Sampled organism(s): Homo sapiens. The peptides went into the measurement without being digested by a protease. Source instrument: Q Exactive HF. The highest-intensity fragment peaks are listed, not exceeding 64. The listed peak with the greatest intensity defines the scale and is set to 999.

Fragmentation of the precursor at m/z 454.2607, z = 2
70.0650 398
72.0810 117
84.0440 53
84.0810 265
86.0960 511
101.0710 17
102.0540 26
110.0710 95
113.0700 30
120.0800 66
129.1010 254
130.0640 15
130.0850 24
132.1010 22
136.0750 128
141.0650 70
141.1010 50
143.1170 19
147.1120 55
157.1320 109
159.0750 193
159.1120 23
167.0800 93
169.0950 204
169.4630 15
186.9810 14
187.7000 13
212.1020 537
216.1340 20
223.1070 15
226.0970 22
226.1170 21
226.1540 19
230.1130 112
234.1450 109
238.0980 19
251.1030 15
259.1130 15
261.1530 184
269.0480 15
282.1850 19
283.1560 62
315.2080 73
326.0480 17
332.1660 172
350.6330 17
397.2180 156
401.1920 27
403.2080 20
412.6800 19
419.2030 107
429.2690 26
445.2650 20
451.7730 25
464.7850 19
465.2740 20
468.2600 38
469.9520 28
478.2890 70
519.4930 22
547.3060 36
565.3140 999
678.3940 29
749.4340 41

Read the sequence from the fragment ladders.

The 2+ precursor ion, m/z 454.2607, has neutral mass 906.507 Da.

y-ion series, C-terminus onward, starting at 19.018 (water plus a proton):
y1 147.1120: +128.0942 = K
y2 234.1450: +87.0330 = S
y3 397.2180: +163.0730 = Y
y4 468.2600: +71.0420 = A
y5 565.3140: +97.0540 = P
y6 678.3940: +113.0800 = L/I
y7 749.4340: +71.0400 = A
The whole peptide (MH+) lies 158.08 above the last y ion, matching possibly A + S, or G + T

b series, N-terminal end first, starting from the mass of a proton (1.007):
b2 159.0750: +158.0677 = possibly A + S, or G + T
b3 230.1130: +71.0380 = A

These singly charged ions give only part of the sequence: <158.0677>ALPAYSK. I and L are not distinguished.

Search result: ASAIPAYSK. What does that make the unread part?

158.0677 = AS (calculated 158.069)
Total: 906.481 Da calculated, 906.507 Da from the precursor.

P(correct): 0.99
Identified fragments:
imm P: 70.07
imm K-NH3: 84.08
imm L/I: 86.10
y1-H2O: 129.10
y1-NH3: 130.09
imm Y: 136.08
b2-H2O: 141.07
y1: 147.11
b2: 159.08
b3-H2O: 212.10
y2-H2O: 216.13
int YS-CO: 223.11
y4-NH3++: 226.12
b3: 230.11
y2: 234.15
int YS: 251.10
int AIP: 282.19
y5++: 283.16
int PAY: 332.17
y3: 397.22
int PAYS: 419.20
precursor-H2O++: 445.27
y4: 468.26
y5-H2O: 547.31
y5: 565.31
y6: 678.39
y7: 749.43